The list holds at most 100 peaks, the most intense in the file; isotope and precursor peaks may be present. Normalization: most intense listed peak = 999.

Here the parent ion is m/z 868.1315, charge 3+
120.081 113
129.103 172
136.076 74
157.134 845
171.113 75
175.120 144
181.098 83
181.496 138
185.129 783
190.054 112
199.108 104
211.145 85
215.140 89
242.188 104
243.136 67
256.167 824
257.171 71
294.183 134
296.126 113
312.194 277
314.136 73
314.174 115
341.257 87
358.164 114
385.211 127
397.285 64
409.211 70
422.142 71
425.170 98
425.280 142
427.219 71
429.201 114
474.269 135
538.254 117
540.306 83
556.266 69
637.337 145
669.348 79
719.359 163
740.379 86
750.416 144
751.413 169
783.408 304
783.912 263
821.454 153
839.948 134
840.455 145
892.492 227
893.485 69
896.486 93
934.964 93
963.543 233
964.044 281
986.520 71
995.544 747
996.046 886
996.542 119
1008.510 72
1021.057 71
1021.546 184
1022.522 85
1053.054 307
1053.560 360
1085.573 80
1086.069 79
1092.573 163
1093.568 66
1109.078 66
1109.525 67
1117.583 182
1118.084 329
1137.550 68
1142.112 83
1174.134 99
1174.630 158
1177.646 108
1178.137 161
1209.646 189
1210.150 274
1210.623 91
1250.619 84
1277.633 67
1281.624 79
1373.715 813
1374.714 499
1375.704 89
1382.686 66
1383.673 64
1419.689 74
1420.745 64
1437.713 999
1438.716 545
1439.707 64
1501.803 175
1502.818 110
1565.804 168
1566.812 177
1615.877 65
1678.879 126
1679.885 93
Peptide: AIALEDPTIIKPTM[Oxidation]AEAALYGLER
Confidence in the match: near certain, 99%
Elemental formula: C116H192N28O37S; Calculated mass: 2601.3724 Da; Intensity explained: 84%; Bonds covered: 17 of 23; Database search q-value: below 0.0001; From protein: Uncharacterized protein (TGME49_291880, S8EXB5); Observed mass: 2601.373 Da; Stretches of unproven order: A1-I2, P7-T8, P12-M14, G21-E23
Peak assignments:
- Imm-Y, 136.076
- a2, 157.134
- internal-GL, 171.113
- y1, 175.120
- internal-PT-H2O, 181.098
- b2, 185.129
- internal-PT, 199.108
- internal-TI, 215.140
- internal-IK, 242.188
- internal-LE, 243.136
- b3, 256.167
- b3 iso1, 257.171
- internal-PTI-H2O, 294.183
- internal-DPT-H2O, 296.126
- internal-PTI, 312.194
- internal-DPT, 314.136
- internal-ALE, 314.174
- internal-LED, 358.164
- internal-EAAL, 385.211
- internal-PTII, 425.280
- internal-DPTI, 427.219
- internal-ALED, 429.201
- y4, 474.269
- y5, 637.337
- y13^2, 719.359
- y6, 750.416
- y14^2, 783.408
- y14^2 iso1, 783.912
- y7, 821.454
- y15^2, 839.948
- y15^2 iso1, 840.455
- y8, 892.492
- y16^2, 896.486
- y18-CH4SO^2, 963.543
- y18-CH4SO^2 iso1, 964.044
- y18^2, 995.544
- y18^2 iso1, 996.046
- y18^2 iso2, 996.542
- y19-CH4SO^2, 1021.057
- y9, 1021.546
- y19^2, 1053.054
- y19^2 iso1, 1053.560
- y20-CH4SO^2, 1085.573
- y20-CH4SO^2 iso1, 1086.069
- y10, 1092.573
- y10 iso1, 1093.568
- y20-NH3^2, 1109.078
- y20^2, 1117.583
- y20^2 iso1, 1118.084
- y21^2, 1174.134
- y21^2 iso1, 1174.630
- y22-CH4SO^2, 1177.646
- y22-CH4SO^2 iso1, 1178.137
- y22^2, 1209.646
- y22^2 iso1, 1210.150
- y13-CH4SO, 1373.715
- y13-CH4SO iso1, 1374.714
- y13-H2O, 1419.689
- y13, 1437.713
- y13 iso1, 1438.716
- y14-CH4SO, 1501.803
- y14-CH4SO iso1, 1502.818
- y14, 1565.804
- y14 iso1, 1566.812
- y15, 1678.879
- y15 iso1, 1679.885

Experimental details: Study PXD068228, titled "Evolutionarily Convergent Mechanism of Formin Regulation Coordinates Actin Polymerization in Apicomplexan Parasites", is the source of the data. The biological material was derived from Toxoplasma gondii ME49. Conditions of this sample: strain: ME49; extract: in-gel tryptic digest. Digested with trypsin. The instrument in this experiment was Orbitrap Eclipse.